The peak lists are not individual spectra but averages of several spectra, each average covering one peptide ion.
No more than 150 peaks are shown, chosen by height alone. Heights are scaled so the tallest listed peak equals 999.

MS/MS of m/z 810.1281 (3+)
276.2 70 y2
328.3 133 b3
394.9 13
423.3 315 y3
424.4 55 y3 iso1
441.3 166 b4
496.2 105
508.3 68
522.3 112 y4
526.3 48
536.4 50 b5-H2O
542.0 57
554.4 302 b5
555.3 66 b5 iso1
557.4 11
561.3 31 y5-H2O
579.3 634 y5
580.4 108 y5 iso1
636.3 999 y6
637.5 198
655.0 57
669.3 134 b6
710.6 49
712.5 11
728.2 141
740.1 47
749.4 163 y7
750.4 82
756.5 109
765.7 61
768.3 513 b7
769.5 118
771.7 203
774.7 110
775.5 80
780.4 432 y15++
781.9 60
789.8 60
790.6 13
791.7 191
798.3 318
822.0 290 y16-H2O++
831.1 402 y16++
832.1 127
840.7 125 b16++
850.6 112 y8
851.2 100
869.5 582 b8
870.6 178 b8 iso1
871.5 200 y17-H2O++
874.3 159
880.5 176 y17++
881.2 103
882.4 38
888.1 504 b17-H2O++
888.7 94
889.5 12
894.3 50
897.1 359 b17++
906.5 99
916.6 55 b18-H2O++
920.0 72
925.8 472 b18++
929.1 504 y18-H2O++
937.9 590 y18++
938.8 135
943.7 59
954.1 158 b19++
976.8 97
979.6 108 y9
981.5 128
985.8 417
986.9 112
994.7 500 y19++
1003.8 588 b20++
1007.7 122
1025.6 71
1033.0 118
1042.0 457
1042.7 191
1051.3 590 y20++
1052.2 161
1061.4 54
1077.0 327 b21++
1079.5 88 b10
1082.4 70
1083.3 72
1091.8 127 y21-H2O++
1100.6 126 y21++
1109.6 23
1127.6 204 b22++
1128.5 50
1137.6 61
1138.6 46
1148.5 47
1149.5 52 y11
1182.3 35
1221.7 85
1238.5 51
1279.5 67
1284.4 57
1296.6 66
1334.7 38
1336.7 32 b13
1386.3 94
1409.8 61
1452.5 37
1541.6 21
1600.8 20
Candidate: DLVLLDVTPLSLGIETLGGVFTR (0.99)
Modified residues: none
Theoretical neutral mass: 2427.3625 Da
Bonds covered: 19 of 22
Species: Schizosaccharomyces pombe
Order not shown by the fragments: D1-L2, P9-L10, S11-L12

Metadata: Material from Schizosaccharomyces pombe was analysed. Fragment ions were generated by CID. The fragment scans are low resolution (about ±0.5 m/z).